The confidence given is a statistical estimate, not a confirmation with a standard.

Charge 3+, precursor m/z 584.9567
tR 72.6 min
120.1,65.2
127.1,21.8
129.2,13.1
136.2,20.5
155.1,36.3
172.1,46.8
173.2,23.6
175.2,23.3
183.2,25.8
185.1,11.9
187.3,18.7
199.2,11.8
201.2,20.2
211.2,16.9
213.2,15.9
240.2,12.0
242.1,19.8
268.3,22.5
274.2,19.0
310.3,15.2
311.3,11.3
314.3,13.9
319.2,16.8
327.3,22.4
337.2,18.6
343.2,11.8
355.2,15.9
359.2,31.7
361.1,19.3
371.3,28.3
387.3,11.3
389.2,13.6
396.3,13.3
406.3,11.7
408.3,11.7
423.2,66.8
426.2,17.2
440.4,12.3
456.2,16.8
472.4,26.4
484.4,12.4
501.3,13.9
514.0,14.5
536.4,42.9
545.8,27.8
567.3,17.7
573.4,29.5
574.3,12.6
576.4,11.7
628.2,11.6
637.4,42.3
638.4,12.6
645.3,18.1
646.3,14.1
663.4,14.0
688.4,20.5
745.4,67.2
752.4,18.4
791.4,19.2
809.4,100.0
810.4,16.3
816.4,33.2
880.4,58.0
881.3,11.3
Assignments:
120.1	immonium F
155.1	b2-NH3+
172.1	b2+
175.2	y1+
319.2	b3+
389.2	b4-NH3+
423.2	y3+
501.3	b5-H2O+ or b11++
536.4	y4+
545.8	y10++
637.4	y5+
638.4	y5+ isotope
645.3	b7-H2O+
663.4	b7+
752.4	y6+
791.4	y15++ or y7-H2O+
809.4	y7+
810.4	y7+ isotope
880.4	y8+
881.3	y8+ isotope
Suggested sequence: GNFSLSGPLAGDTLTM[Oxidation]R (prob. 0.99)
Modified residues: oxidation on M16
Precursor error: -1.7 ppm
Backbone bonds with an ion: 10 of 16
Precursor neutral mass: 1751.848 Da
Order not shown by the fragments: G1-N2, S4-G7, P8-L9, T15-M16

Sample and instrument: The study asks whether mass spectrometry can characterise the proteome of the giant Salmonella phage SPN3US during liquid infection of Salmonella Typhimurium. Cultures were infected with phage or mock-infected with buffer and sampled at several time points after infection. Whole-cell proteins were separated by SDS-PAGE and each lane was cut into slices for LC-MS/MS. The sample: organism: Salmonella enterica serovar Typhimurium; material: cells; medium: M9CA medium with glucose. The protein sample was treated with trypsin for digestion. For these measurements the instrument was Orbitrap Fusion Lumos. Fragments were measured at unit resolution, so match them within 0.5 m/z.